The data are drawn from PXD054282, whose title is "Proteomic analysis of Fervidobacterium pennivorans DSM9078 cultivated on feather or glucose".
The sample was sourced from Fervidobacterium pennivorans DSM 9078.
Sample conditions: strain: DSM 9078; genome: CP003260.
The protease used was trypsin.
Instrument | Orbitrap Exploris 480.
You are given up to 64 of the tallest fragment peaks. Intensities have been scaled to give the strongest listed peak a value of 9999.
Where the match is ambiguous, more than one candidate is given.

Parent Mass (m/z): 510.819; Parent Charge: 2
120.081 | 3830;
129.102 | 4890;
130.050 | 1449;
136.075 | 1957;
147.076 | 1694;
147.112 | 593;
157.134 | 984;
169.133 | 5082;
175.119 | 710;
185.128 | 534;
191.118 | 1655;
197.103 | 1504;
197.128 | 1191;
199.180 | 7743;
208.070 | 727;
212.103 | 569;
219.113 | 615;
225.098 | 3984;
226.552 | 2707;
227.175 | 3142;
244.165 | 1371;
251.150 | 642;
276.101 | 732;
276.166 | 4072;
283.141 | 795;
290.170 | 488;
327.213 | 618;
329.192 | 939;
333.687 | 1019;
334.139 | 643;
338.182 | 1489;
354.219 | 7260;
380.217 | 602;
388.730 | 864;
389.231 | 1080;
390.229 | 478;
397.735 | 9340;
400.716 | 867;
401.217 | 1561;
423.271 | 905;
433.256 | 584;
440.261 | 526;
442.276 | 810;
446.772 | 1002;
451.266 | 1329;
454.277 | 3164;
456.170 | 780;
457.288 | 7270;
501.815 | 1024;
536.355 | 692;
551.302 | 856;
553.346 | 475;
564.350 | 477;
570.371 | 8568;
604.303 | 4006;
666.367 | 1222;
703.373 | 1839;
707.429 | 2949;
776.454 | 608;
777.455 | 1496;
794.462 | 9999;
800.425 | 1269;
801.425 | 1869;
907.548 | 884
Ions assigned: 147.112 is y1, 244.165 is y2, 457.288 is y4, 570.371 is y5, 707.429 is y6, 354.219 is y6²⁺, 794.462 is y7, 397.735 is y7²⁺, 907.548 is y8, 454.277 is y8²⁺, 227.175 is b2, 451.266 is b4, 564.350 is b5, 129.102 is y1-H2O, 440.261 is y4-NH3, 553.346 is y5-NH3, 776.454 is y7-H2O, 388.730 is y7-H2O²⁺, 433.256 is b4-H2O, 199.180 is a2, 423.271 is a4, 536.355 is a5, 501.815 is precursor-H2O²⁺, 197.103 is int. SH-CO, 225.098 is int. SH, 251.150 is int. HL, 327.213 is int. LGR, 338.182 is int. LSH
Peptide call: LLSHLGRPK
Estimated confidence: 99%
Chemical formula: C46H81N15O11 | Calculated mass: 1019.6240 Da | Bond coverage: 7 of 8 | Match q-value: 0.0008 | Protein's organism: Fervidobacterium pennivorans | Neutral mass: 1019.623 Da | Peptide ends: one end was not made by the enzyme